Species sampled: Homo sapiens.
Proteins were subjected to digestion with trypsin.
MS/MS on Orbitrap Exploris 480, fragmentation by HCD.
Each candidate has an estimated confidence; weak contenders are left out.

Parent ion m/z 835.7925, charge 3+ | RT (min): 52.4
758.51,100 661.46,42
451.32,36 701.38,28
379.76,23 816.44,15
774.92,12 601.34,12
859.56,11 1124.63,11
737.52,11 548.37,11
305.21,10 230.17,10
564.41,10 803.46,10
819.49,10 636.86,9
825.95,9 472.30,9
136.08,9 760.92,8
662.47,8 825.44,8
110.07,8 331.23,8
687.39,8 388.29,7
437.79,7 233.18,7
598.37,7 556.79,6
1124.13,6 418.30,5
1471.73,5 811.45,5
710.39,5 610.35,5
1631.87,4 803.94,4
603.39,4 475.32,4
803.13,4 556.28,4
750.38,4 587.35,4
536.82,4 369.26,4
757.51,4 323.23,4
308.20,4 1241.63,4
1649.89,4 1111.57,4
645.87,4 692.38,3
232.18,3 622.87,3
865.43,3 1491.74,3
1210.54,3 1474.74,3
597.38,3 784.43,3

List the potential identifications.
[+304.2071]-K[+304.2071]HS[+79.9663]EEAEFTPPLK[+304.2071] (prob. 99%)

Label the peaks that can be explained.
110.07 imm H
305.21 intact tag
308.20 internal PPL
331.23 y3 2+
369.26 b1 2+
379.76 y4 2+
437.79 b2 2+
451.32 y1
472.30 b3-H3PO4 2+
536.82 b4-H3PO4 2+
564.41 y2
601.34 b5-H3PO4 2+
636.86 b6-H3PO4 2+
661.46 y3
701.38 b7-H3PO4 2+
737.52 b1
750.38 b7 2+
758.51 y4
774.92 b8-H3PO4 2+
803.13 p-H3PO4 3+
825.44 b9-H3PO4 2+
825.95 b9-H3PO4 2+ 13C
859.56 y5
865.43 b9-H2O 2+
1649.89 b9-H3PO4

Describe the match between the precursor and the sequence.
By calculation the m/z is 835.7905, which means an error of +2.4 ppm.